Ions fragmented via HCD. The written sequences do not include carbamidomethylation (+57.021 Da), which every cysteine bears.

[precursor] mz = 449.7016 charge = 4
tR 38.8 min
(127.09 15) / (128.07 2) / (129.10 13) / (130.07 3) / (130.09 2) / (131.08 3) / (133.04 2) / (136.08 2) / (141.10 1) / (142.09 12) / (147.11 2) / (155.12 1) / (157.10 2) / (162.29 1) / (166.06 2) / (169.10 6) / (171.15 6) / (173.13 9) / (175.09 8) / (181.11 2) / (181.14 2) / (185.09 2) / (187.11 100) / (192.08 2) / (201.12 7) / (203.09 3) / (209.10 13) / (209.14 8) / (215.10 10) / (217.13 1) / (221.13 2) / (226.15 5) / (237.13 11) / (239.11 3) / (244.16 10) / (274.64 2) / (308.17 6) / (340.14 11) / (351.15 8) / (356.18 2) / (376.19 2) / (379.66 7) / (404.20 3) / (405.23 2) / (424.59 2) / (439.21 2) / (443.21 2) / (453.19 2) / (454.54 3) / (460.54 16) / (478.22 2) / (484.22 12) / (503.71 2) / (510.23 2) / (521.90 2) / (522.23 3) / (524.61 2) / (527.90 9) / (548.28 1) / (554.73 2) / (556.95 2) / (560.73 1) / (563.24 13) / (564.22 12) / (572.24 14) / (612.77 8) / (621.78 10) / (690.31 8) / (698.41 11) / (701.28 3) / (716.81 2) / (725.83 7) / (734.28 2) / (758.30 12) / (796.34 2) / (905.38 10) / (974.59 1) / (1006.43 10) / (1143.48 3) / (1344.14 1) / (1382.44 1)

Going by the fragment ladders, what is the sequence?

A neutral mass of 1794.777 Da follows from the precursor at m/z 449.7016 with charge 4+.

y ladder (C-terminus first), start = water + proton (19.018):
y1 147.11: +128.09 = K
y2 244.16: +97.05 = P
y3 404.20: +160.04 = C(+57.02)
y4 564.22: +160.02 = C(+57.02)
y5 701.28: +137.06 = H
y6 758.30: +57.02 = G
y7 905.38: +147.08 = F
y8 1006.43: +101.05 = T
y9 1143.48: +137.05 = H
MH+ - last y ion: 652.30 = a gap of unknown composition

Partial sequence: (652.30 Da)HTFGHCCPK.

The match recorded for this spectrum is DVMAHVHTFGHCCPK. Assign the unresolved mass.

652.30 = DVMAHV (calculated 652.300)
Total: 1794.775 Da calculated, 1794.777 Da from the precursor.

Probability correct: 0.99
Marked peaks: 147.11 (y1), 244.16 (y2), 404.20 (y3), 564.22 (y4), 701.28 (y5), 351.15 (y5^2+), 758.30 (y6), 379.66 (y6^2+), 905.38 (y7), 453.19 (y7^2+), 1006.43 (y8), 503.71 (y8^2+), 1143.48 (y9), 572.24 (y9^2+), 621.78 (y10^2+), 690.31 (y11^2+), 460.54 (y11^3+), 725.83 (y12^2+), 484.22 (y12^3+), 527.90 (y13^3+), 215.10 (b2), 129.10 (y1-H2O), 130.09 (y1-NH3), 226.15 (y2-H2O), 563.24 (y9-H2O^2+), 612.77 (y10-H2O^2+), 716.81 (y12-H2O^2+), 187.11 (a2), 175.09 (MA-CO internal), 181.11 (AH-CO internal), 203.09 (MA internal), 209.10 (AH internal), 209.14 (HV-CO internal), 237.13 (HV internal), 239.11 (HT internal), 308.17 (AHV internal), 340.14 (MAH internal), 439.21 (VMAH internal), 133.04 (Imm-C(cam))